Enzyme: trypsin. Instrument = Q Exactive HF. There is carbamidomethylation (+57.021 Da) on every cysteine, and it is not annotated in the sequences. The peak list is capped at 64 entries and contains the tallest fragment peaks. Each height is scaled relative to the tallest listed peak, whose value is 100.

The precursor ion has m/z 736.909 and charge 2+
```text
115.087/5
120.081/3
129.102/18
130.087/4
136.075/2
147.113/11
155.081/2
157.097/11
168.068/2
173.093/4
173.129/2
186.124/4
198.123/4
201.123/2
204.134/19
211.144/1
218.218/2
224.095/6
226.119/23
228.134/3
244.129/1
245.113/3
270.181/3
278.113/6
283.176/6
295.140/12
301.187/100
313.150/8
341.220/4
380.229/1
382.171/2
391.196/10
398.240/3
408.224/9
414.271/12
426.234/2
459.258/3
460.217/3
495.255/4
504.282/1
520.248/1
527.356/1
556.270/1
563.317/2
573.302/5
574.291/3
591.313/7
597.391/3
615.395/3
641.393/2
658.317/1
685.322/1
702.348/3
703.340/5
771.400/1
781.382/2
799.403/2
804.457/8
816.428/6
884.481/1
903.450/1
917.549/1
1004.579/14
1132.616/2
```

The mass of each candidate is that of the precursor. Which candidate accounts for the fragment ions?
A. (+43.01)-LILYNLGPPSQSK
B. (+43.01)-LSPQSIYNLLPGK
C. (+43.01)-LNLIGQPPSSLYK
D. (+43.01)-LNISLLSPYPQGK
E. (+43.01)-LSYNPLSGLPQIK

B, (+43.01)-LSPQSIYNLLPGK.

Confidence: 90%
Peak identities:
m/z 301.187: y3
m/z 226.119: b2-H2O
m/z 204.134: y2
m/z 129.102: a1
m/z 1004.579: y9
m/z 414.271: y4
m/z 295.140: int(SPQ-H2O)
m/z 147.113: y1
m/z 157.097: b1
m/z 391.196: int(IYN)
m/z 804.457: y7
m/z 313.150: int(SPQ)
m/z 278.113: int(YN)
m/z 283.176: y3-H2O
m/z 703.340: int(PQSIYN)
m/z 186.124: y2-H2O
m/z 130.087: y1-NH3
m/z 341.220: int(NLL)
m/z 228.134: int(NL)
m/z 426.234: int(PQSI)
m/z 641.393: y6
m/z 136.075: immonium Y
m/z 155.081: int(PG)
m/z 201.123: int(SI)
m/z 173.129: int(SI-CO)
m/z 504.282: int(IYNL)
m/z 917.549: y8
m/z 556.270: b5
m/z 211.144: int(LP)
m/z 244.129: b2
m/z 527.356: y5